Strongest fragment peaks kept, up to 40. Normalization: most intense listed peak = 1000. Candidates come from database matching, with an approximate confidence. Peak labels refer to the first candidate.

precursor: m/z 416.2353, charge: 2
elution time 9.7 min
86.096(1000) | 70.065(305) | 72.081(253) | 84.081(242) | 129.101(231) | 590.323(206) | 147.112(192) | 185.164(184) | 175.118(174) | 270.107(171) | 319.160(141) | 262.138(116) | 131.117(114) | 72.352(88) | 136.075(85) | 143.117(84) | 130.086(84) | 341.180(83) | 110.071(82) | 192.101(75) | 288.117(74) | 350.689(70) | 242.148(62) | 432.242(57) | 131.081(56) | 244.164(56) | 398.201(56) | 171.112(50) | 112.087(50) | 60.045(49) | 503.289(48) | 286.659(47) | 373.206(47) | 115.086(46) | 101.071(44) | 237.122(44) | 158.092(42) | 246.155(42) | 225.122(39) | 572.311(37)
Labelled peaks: 175.118 (y_1 +R), 246.155 (y_2 +A), 503.289 (y_5 +GSI), 590.323 (y_6 +S), 242.148 (b_2 +IQ), 158.092 (y_1-NH3), 572.311 (y_6-H2O), 286.659 (y_6-H2O(2+)), 350.689 (y_7-H2O(2+)), 225.122 (b_2-NH3), 60.045 (S immonium), 86.096 (L/I immonium), 101.071 (Q immonium), 112.087 (R-NH3 immonium)
Likeliest peptide: IQSGSIAR
Confidence: high, 98%
Precursor error: -6.0 ppm
Intensity explained: 39%
Cleavages seen: 4 of 7
Precursor neutral mass: 830.456 Da

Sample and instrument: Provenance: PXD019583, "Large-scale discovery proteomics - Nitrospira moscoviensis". The sample is from Nitrospira moscoviensis. Sample details: run type: fraction series; strain: M-1; genome: NZ_CP011801.1; material: cells; medium: NOB mineral salts medium with nitrite; setting: membrane bioreactor, steady state; extract: soluble protein fraction, high pH reversed-phase fractionated; fraction: high pH fraction 2. Digestion protease: trypsin. The instrument in this experiment was Q Exactive.